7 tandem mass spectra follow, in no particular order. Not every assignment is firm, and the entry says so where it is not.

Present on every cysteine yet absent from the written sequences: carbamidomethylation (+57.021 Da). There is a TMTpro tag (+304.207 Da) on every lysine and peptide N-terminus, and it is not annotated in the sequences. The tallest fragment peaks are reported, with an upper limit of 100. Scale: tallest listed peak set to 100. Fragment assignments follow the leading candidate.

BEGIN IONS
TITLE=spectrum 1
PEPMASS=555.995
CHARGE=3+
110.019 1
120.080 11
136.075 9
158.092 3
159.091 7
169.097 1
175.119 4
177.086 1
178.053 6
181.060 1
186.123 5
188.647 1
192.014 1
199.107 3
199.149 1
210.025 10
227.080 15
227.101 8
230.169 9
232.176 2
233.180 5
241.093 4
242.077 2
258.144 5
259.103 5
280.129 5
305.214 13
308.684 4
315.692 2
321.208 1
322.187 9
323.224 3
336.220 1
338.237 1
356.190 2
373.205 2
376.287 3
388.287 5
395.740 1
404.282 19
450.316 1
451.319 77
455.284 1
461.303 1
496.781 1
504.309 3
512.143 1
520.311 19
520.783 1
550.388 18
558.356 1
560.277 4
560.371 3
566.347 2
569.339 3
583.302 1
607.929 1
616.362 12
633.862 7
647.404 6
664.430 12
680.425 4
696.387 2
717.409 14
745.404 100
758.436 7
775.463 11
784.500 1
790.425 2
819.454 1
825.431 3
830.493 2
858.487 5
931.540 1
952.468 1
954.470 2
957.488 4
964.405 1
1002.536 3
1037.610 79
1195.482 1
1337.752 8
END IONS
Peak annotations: nothing assigned
Leading candidate: no peptide assigned

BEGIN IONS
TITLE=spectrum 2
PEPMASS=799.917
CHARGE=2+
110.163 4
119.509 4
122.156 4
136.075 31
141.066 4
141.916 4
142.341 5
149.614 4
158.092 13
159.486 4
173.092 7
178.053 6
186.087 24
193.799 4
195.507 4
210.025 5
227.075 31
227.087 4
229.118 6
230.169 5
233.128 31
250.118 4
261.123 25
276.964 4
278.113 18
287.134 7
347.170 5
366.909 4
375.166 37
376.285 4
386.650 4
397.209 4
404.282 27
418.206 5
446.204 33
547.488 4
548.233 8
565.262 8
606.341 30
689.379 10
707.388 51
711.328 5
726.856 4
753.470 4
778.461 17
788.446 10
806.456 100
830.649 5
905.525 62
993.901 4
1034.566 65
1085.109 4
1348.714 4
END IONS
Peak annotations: nothing assigned
Leading candidate: unidentified

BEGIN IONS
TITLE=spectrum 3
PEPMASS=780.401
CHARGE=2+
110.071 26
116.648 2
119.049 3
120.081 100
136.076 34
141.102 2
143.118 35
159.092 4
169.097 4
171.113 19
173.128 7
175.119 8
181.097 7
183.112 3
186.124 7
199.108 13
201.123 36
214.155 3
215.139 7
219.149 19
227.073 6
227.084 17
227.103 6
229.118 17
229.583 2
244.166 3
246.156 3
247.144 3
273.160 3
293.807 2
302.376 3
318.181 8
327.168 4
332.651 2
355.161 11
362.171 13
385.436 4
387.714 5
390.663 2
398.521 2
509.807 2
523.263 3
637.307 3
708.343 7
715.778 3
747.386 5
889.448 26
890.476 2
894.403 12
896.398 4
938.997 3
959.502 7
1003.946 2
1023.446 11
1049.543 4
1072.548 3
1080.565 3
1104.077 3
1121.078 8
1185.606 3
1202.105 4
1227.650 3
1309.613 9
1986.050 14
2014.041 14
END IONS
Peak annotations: nothing assigned
Leading candidate: none found

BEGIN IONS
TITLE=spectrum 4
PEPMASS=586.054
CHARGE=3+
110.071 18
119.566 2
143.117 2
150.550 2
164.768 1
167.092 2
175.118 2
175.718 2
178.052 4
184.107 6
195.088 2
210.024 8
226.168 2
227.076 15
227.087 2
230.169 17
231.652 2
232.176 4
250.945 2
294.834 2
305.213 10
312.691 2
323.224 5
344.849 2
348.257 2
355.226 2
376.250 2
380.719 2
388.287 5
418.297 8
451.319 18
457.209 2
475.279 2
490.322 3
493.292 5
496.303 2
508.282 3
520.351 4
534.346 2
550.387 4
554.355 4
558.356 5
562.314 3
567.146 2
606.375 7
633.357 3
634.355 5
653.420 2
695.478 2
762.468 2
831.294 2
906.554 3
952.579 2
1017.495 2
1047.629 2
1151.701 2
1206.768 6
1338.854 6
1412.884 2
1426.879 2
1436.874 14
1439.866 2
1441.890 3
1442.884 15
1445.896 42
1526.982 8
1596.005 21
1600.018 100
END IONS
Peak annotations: 451.319 [y1 +K]; 550.387 [y2 +V]; 906.554 [y5 +EQV]; 1338.854 [y6 +K]; 418.297 [b1 +L]; 490.322 [b3++ +KE]; 554.355 [b4++ +Q]; 1206.768 [b5 +V]; 653.420 [b6++ +V]; 305.213 [intact tag]
Leading candidate: LKEQVVK
How sure: 0.90

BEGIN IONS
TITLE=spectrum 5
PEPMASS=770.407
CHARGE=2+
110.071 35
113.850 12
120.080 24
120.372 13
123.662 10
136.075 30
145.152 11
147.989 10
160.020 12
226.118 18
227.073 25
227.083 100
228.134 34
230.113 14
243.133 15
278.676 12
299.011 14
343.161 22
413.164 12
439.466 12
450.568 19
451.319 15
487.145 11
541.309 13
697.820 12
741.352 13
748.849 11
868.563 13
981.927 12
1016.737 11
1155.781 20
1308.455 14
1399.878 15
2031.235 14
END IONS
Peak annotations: nothing assigned
Leading candidate: unknown

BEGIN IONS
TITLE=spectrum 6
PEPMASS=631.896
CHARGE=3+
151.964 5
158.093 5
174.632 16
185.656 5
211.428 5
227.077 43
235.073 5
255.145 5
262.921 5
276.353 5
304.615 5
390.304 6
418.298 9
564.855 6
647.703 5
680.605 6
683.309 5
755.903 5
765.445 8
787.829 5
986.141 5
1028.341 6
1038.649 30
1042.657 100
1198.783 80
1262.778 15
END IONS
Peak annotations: nothing assigned
Leading candidate: no peptide assigned

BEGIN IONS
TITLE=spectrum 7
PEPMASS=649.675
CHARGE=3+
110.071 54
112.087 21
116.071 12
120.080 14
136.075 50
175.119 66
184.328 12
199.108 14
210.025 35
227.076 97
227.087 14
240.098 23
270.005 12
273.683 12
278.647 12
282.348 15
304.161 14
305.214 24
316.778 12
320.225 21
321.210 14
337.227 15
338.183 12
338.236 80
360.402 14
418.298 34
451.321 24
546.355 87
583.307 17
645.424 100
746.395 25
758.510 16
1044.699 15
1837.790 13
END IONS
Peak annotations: 175.119 [y1 +R]; 304.161 [y2 +E]; 418.298 [b1 +I]; 546.355 [b2 +Q]; 645.424 [b3 +V]; 758.510 [b4 +L]; 112.087 [imm(R-NH3)]; 305.214 [intact tag]
Leading candidate: IQVLQQQADDAEER
How sure: 0.90

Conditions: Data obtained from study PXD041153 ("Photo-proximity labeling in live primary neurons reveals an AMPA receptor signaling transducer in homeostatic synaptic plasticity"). The specimen is from Rattus norvegicus. Photo-proximity labeling with antibody-conjugated flavin photocatalysts was used in live primary rat neurons to biotinylate and recover proteins near the GluA1 subunit of AMPA receptors. Enriched proteins were quantified by TMT multiplexed proteomics to find interactors, leading to a calcium sensor involved in homeostatic plasticity. Enzymatic digestion was performed using trypsin. Data were collected on Orbitrap Exploris 480. Multiply charged fragments may be listed at their singly charged m/z, since the data were charge-deconvoluted.